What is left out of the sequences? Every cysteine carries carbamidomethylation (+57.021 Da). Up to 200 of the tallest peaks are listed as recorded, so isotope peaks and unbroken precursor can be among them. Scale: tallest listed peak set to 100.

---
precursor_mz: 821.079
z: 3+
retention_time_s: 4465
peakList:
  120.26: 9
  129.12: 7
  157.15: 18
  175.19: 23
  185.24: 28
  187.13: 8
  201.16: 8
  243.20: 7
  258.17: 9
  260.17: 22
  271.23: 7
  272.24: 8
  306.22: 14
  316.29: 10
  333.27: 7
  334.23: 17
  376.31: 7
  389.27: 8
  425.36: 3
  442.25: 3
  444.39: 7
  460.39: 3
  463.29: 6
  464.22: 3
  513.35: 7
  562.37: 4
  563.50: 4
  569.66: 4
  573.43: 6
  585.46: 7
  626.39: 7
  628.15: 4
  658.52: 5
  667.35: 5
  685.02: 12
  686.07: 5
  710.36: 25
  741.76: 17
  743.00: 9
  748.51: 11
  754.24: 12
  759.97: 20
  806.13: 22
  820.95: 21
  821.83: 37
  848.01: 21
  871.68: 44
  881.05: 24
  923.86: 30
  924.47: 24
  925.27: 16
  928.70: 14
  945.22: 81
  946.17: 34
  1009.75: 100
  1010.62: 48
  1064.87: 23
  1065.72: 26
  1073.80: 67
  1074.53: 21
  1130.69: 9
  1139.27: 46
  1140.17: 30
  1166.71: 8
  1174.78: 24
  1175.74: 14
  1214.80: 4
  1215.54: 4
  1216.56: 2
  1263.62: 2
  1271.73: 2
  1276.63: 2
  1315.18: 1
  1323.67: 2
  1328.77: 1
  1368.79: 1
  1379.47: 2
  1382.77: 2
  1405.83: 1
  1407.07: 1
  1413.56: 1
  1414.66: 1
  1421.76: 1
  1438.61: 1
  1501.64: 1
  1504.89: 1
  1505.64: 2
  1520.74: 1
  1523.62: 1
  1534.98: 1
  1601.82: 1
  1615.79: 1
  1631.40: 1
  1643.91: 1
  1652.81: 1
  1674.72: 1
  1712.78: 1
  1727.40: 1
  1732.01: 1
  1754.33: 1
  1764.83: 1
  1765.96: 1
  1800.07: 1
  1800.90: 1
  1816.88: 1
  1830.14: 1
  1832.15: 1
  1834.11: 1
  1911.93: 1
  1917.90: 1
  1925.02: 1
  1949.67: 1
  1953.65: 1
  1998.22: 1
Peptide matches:
1) LAMQEFMEINERLTELHTQK: 99%
Mods: none
Formula: C106H173N29O34S2
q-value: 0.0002
Protein: Serine/threonine-protein kinase MRCK alpha (Cdc42bpa, Q3UU96)
Location: 574-593
Taxon: Mus musculus
Peak labels: 376.31 y3, 513.35 y4, 626.39 y5, 563.50 y9++, 628.15 y10++, 685.02 y11++, 741.76 y12++, 806.13 y13++, 871.68 y14++, 945.22 y15++, 1009.75 y16++, 1073.80 y17++, 1139.27 y18++, 759.97 y18+++, 1174.78 y19++, 185.24 b2, 316.29 b3, 444.39 b4, 573.43 b5, 129.12 y1-H2O, 258.17 y2-NH3, 157.15 a2, 710.36 y17-H2O+++ or y17-NH3+++, 1064.87 y17-H2O++ or y17-NH3++, 120.26 immonium F

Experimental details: Taxon: Mus musculus. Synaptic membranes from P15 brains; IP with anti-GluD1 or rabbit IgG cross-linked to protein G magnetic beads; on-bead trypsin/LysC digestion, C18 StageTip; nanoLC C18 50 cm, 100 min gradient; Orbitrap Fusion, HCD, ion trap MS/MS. Sample conditions: strain: Swiss; material: brain synaptic membrane fraction; time: postnatal day 15; extract: immunoprecipitation, on-bead tryptic digest. Proteins were cut into peptides with trypsin. Instrument: Orbitrap Fusion Lumos (fragmentation by HCD). Expect fragment mass errors of up to 0.5 m/z.